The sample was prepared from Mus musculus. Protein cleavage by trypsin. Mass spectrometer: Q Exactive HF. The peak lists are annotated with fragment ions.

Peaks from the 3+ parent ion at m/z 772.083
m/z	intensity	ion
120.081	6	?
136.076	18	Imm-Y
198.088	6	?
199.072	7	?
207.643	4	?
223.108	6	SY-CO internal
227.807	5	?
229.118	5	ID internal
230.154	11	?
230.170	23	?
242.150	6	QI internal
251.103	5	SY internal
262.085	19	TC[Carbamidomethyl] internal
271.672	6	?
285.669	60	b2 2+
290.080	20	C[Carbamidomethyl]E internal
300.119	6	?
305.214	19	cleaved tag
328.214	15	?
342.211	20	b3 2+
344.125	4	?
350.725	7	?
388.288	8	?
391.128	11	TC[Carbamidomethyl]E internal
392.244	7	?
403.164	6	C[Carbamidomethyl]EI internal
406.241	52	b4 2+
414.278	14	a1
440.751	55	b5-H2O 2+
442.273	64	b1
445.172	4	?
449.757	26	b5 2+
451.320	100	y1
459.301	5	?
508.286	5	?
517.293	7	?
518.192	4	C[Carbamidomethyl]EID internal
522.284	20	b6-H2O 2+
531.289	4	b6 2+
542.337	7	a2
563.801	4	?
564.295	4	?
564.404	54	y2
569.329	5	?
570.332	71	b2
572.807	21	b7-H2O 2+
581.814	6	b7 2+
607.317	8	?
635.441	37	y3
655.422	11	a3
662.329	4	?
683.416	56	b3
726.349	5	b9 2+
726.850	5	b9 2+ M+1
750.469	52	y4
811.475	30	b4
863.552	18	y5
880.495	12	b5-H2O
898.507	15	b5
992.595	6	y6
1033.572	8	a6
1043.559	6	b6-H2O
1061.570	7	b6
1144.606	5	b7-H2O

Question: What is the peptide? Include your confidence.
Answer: [TMTpro]-HQIQSYTC[Carbamidomethyl]EIDALK[TMTpro]
Confidence: 0.99

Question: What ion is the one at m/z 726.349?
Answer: The identity of the m/z 726.349 peak is b9 2+: the first 9 residues (HQIQSYTCE), charge 2+.

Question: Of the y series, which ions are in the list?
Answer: y1, y2, y3, y4, y5 and y6.

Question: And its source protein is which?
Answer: Desmin (Des, P31001), residues 325 to 338.

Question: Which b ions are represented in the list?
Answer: b1, b2, b3, b4, b5, b6, b7 and b9.